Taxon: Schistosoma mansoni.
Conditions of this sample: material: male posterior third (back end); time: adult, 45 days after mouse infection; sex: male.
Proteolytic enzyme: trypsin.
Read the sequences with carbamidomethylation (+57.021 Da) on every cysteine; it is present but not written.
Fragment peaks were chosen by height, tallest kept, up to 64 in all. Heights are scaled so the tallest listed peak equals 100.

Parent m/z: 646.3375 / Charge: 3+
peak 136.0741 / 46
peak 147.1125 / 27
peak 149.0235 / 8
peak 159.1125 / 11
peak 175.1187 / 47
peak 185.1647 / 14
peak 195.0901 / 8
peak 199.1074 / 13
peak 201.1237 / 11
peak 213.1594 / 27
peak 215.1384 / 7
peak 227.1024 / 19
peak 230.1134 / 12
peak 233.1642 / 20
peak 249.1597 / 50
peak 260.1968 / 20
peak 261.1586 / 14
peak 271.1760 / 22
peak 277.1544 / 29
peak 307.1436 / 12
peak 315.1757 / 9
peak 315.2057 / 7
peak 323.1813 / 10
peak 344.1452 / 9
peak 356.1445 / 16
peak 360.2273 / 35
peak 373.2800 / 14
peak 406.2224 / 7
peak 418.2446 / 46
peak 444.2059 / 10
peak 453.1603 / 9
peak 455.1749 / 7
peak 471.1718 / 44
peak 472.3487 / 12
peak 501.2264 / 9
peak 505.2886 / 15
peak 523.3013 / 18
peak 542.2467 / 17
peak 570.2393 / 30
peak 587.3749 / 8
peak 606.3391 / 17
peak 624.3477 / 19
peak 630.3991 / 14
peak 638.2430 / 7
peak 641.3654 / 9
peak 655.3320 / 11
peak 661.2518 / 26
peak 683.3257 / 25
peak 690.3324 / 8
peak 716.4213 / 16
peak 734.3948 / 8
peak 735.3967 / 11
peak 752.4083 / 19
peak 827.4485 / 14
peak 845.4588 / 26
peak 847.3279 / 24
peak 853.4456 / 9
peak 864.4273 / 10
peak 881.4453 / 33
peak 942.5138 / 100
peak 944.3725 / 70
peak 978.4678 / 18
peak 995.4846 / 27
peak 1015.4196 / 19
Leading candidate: KGHTVTQENPEEDVLLK
Confidence: 99%
PTMs: none
Chemical formula: C83H137N23O30
Calculated monoisotopic mass: 1935.9902 Da
Error: +0.3 ppm
Share of listed intensity explained: 44%
Backbone bonds with an ion: 13 of 16
From protein: 40S ribosomal protein S8 (A0A5K4FBY9)
Location: 73-89
Taxon: Schistosoma mansoni
Labelled peaks:
peak 136.0741 / 46 unassigned
peak 147.1125 / 27 y_1
peak 149.0235 / 8 unassigned
peak 159.1125 / 11 unassigned
peak 175.1187 / 47 unassigned
peak 185.1647 / 14 unassigned
peak 195.0901 / 8 unassigned
peak 199.1074 / 13 unassigned
peak 201.1237 / 11 unassigned
peak 213.1594 / 27 unassigned
peak 215.1384 / 7 unassigned
peak 227.1024 / 19 unassigned
peak 230.1134 / 12 unassigned
peak 233.1642 / 20 unassigned
peak 249.1597 / 50 unassigned
peak 260.1968 / 20 y_2
peak 261.1586 / 14 unassigned
peak 271.1760 / 22 unassigned
peak 277.1544 / 29 unassigned
peak 307.1436 / 12 unassigned
peak 315.1757 / 9 unassigned
peak 315.2057 / 7 unassigned
peak 323.1813 / 10 b_3
peak 344.1452 / 9 EDV internal
peak 356.1445 / 16 PEE internal
peak 360.2273 / 35 unassigned
peak 373.2800 / 14 y_3
peak 406.2224 / 7 b_4-H2O
peak 418.2446 / 46 unassigned
peak 444.2059 / 10 unassigned
peak 453.1603 / 9 unassigned
peak 455.1749 / 7 unassigned
peak 471.1718 / 44 PEED internal
peak 472.3487 / 12 y_4
peak 501.2264 / 9 unassigned
peak 505.2886 / 15 b_5-H2O
peak 523.3013 / 18 b_5
peak 542.2467 / 17 unassigned
peak 570.2393 / 30 PEEDV internal
peak 587.3749 / 8 y_5
peak 606.3391 / 17 b_6-H2O
peak 624.3477 / 19 b_6
peak 630.3991 / 14 unassigned
peak 638.2430 / 7 unassigned
peak 641.3654 / 9 unassigned
peak 655.3320 / 11 unassigned
peak 661.2518 / 26 unassigned
peak 683.3257 / 25 PEEDVL internal
peak 690.3324 / 8 unassigned
peak 716.4213 / 16 y_6
peak 734.3948 / 8 b_7-H2O
peak 735.3967 / 11 unassigned
peak 752.4083 / 19 b_7
peak 827.4485 / 14 y_7-H2O
peak 845.4588 / 26 y_7
peak 847.3279 / 24 unassigned
peak 853.4456 / 9 a_8
peak 864.4273 / 10 b_8-NH3
peak 881.4453 / 33 b_8
peak 942.5138 / 100 y_8
peak 944.3725 / 70 unassigned
peak 978.4678 / 18 b_9-NH3
peak 995.4846 / 27 b_9
peak 1015.4196 / 19 unassigned